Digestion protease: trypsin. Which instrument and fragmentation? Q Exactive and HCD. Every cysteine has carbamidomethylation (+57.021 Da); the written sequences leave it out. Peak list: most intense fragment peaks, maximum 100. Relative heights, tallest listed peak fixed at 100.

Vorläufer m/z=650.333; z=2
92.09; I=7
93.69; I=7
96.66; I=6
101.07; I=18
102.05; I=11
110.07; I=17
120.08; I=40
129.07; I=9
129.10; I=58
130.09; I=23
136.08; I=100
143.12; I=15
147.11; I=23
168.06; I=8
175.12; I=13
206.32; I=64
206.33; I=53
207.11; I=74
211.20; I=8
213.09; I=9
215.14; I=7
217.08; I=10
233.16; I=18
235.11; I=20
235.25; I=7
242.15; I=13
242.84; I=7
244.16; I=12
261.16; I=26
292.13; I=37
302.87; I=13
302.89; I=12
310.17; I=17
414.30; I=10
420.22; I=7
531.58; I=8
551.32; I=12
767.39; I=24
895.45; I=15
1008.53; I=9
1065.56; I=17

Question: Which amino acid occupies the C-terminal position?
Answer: K (lysine).

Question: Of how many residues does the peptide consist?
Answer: 11 residues in total.

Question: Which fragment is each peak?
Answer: 101.07 imm Q, 102.05 imm E, 129.10 y1-H2O, 130.09 y1-NH3, 136.08 imm Y, 147.11 y1, 207.11 a2, 217.08 int. SE, 235.11 b2, 242.15 int. LQ, 292.13 b3, 310.17 y2, 420.22 y3-H2O, 551.32 y4, 767.39 y6, 895.45 y7, 1008.53 y8, 1065.56 y9

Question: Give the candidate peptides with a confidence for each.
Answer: AYGLQSELQYK - 99%

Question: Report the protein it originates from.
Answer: Nebulin-related-anchoring protein (Nrap, Q80XB4), residues 671 to 681.

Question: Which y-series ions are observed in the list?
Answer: y1, y2, y4, y6, y7, y8 and y9.

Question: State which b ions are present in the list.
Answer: b2 and b3.

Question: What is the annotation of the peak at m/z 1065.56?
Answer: mz=1065.56; ion=y9; description=the last 9 residues (GLQSELQYK), charge 1+